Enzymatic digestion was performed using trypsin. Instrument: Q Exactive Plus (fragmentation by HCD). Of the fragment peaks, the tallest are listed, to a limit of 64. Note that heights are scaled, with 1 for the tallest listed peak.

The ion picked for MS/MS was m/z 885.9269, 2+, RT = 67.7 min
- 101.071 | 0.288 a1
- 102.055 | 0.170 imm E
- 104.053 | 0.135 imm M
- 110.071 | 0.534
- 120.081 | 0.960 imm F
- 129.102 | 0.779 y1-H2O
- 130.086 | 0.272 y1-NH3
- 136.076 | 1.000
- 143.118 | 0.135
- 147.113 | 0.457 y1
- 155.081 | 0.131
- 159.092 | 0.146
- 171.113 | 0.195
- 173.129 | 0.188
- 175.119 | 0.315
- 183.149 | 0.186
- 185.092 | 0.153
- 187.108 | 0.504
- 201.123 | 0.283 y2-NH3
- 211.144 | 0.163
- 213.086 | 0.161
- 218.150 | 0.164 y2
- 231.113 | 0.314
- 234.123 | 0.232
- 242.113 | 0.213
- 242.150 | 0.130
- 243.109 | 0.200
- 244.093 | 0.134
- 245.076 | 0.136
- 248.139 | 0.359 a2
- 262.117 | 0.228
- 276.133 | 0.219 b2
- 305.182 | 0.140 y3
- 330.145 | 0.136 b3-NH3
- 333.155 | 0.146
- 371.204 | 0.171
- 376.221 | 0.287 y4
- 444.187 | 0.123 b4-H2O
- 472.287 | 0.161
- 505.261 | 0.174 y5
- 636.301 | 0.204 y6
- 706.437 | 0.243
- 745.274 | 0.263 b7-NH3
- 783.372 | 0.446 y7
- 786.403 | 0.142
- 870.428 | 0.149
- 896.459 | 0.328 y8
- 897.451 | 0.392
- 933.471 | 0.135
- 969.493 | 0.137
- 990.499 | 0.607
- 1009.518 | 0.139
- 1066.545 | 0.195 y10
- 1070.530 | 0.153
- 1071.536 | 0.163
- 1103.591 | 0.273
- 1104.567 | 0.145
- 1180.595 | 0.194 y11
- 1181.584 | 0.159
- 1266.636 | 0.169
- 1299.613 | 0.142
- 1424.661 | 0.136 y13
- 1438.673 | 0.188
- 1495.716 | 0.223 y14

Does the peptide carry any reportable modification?
No, none to report.

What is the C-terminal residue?
The residue is lysine (K).

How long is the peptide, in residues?
Peptide length = 16 residues.

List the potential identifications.
QFADENGLLFMEASAK (very strong)

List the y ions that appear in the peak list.
y1, y2, y3, y4, y5, y6, y7, y8, y10, y11, y13 and y14.

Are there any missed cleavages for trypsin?
None present.

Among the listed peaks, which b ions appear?
b2.

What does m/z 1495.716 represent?
At m/z 1495.716 the ion is y14, which denotes the last 14 residues (ADENGLLFMEASAK), charge 1+.